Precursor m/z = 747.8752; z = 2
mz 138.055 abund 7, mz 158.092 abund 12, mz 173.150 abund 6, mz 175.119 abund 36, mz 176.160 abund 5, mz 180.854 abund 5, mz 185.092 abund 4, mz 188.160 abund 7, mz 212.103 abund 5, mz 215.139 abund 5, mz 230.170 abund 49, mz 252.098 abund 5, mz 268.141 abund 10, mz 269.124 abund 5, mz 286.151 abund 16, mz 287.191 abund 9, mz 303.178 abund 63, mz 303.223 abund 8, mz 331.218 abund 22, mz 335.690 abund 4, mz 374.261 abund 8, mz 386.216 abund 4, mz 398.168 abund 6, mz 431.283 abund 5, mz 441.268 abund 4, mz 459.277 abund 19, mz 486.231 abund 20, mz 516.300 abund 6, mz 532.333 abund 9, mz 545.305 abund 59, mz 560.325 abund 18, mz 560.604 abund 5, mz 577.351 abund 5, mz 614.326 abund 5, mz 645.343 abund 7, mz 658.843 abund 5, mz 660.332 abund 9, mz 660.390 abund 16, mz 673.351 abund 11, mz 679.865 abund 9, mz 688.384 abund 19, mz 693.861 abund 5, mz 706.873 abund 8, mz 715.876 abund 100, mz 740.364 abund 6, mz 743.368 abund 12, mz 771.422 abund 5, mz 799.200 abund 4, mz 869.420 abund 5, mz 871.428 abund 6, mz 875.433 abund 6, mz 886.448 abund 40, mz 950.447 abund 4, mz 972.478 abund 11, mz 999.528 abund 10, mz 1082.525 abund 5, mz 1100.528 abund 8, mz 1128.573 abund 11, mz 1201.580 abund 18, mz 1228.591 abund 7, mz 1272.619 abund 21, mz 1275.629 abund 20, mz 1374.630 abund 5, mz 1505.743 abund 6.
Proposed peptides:
* (tmt)-TQTQM(ox)DLEQR | high
Formula: C57[13C]4H104N17[15N]O23S
Calculated monoisotopic mass: 1493.7347 Da
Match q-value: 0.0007
Organism: Rattus norvegicus
Neutral mass: 1493.736 Da
Residues whose order the peaks leave open: L7-E8
Assignments: 158.092 y1-NH3, 175.119 y1, 230.170 cleaved tag, 286.151 y2-NH3, 303.178 y2, 303.223 a1, 331.218 b1, 431.283 a2, 441.268 b2-H2O, 459.277 b2, 532.333 a3, 545.305 y4, 560.325 b3, 660.332 y5, 660.390 a4, 688.384 b4, 715.876 precursor-CH4SO++, 743.368 y6-CH4SO, 771.422 b5-CH4SO, 871.428 y7-CH4SO, 886.448 b6-CH4SO, 950.447 b6, 972.478 y8-CH4SO, 999.528 b7-CH4SO, 1100.528 y9-CH4SO, 1128.573 b8-CH4SO

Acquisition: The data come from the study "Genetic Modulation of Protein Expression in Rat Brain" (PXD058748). Derived from Rattus norvegicus. The digesting enzyme was trypsin. The instrument in this experiment was Orbitrap Fusion; ions were fragmented by HCD.